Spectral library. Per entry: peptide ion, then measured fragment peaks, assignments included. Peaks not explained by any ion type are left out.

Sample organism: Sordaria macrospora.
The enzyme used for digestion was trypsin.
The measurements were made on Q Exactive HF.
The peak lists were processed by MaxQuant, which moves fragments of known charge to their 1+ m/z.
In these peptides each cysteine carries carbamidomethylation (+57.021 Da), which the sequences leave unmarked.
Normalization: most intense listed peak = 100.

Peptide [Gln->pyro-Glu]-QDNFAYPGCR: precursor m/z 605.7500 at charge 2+
#1 84.045|8 (a1)
#2 120.081|59 (Imm-F)
#3 136.076|20 (Imm-Y)
#4 175.119|20 (y1)
#5 341.109|60 (b3)
#6 460.182|43 (a4)
#7 488.178|32 (b4)
#8 489.225|100 (y4)
#9 652.289|21 (y5)
#10 723.322|20 (y6)
Estimated confidence: 99%

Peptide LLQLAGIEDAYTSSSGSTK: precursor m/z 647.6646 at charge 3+
#1 136.076|100 (Imm-Y)
#2 143.118|13 (internal-GI-CO)
#3 147.113|4 (y1)
#4 171.113|4 (internal-GI)
#5 199.180|21 (a2)
#6 214.156|5 (internal-LQ-CO)
#7 227.067|7 (internal-ED-H2O)
#8 227.175|14 (b2)
#9 242.149|18 (internal-LQ)
#10 245.076|5 (internal-ED)
#11 248.160|6 (y2)
#12 355.233|17 (b3)
#13 392.212|5 (y4)
#14 468.316|5 (b4)
#15 566.278|8 (y6)
#16 596.377|6 (b6)
#17 653.314|34 (y7)
#18 754.359|37 (y8)
#19 917.409|12 (y9)
Estimated confidence: 99%